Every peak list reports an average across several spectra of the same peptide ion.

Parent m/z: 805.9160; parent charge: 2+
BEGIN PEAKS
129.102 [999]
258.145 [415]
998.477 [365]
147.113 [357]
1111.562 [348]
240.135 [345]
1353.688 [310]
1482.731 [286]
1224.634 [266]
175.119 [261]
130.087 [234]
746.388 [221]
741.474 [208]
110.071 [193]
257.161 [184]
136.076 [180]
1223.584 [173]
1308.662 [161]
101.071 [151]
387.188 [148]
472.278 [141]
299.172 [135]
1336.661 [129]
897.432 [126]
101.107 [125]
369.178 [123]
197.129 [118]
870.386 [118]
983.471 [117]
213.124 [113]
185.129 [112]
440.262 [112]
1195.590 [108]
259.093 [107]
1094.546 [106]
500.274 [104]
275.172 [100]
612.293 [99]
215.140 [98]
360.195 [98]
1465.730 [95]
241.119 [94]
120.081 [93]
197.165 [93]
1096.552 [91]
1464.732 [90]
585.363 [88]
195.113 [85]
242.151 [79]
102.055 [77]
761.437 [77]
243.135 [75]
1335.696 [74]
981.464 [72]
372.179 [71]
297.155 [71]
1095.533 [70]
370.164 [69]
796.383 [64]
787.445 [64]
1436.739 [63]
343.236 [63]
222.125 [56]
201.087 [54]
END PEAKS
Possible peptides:
  KEELLTTQEELQK with a sodium ion in place of a proton (+21.982 Da) (unlocalised)	99%
Protein: Transcription termination factor Rho (rho, P0AG30)
Species: Escherichia coli
Peak identities:
BEGIN PEAKS
129.102 [999] y1-H2O+
258.145 [415] b2+
998.477 [365] y8+
147.113 [357] y1+
1111.562 [348] y9+
240.135 [345] b2-H2O+
1353.688 [310] y11+
1482.731 [286] y12+
1224.634 [266] y10+
175.119 [261] n/a
130.087 [234] y1-NH3+
746.388 [221] n/a
741.474 [208] n/a
110.071 [193] n/a
257.161 [184] y2-H2O+
136.076 [180] n/a
1223.584 [173] b10+
1308.662 [161] a11+
101.071 [151] imm. Q
387.188 [148] b3+
472.278 [141] a4+
299.172 [135] n/a
1336.661 [129] b11+
897.432 [126] y7+
101.107 [125] a1+
369.178 [123] b3-H2O+
197.129 [118] int LT-H2O
870.386 [118] n/a
983.471 [117] n/a
213.124 [113] n/a
185.129 [112] n/a
440.262 [112] n/a
1195.590 [108] a10+
259.093 [107] int EE
1094.546 [106] b9+
500.274 [104] b4+
275.172 [100] y2+
612.293 [99] b10++
215.140 [98] int LT
360.195 [98] n/a
1465.730 [95] b12+ iso1
241.119 [94] b2-NH3+
120.081 [93] n/a
197.165 [93] n/a
1096.552 [91] b9+ iso2
1464.732 [90] b12+
585.363 [88] n/a
195.113 [85] n/a
242.151 [79] int LQ
102.055 [77] imm. E
761.437 [77] n/a
243.135 [75] int EL
1335.696 [74] n/a
981.464 [72] n/a
372.179 [71] int EEL
297.155 [71] n/a
1095.533 [70] b9+ iso1
370.164 [69] b3-NH3+
796.383 [64] y6+
787.445 [64] n/a
1436.739 [63] a12+
343.236 [63] n/a
222.125 [56] n/a
201.087 [54] n/a
END PEAKS

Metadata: The sample under study is from Escherichia coli. Fragmentation mode: HCD.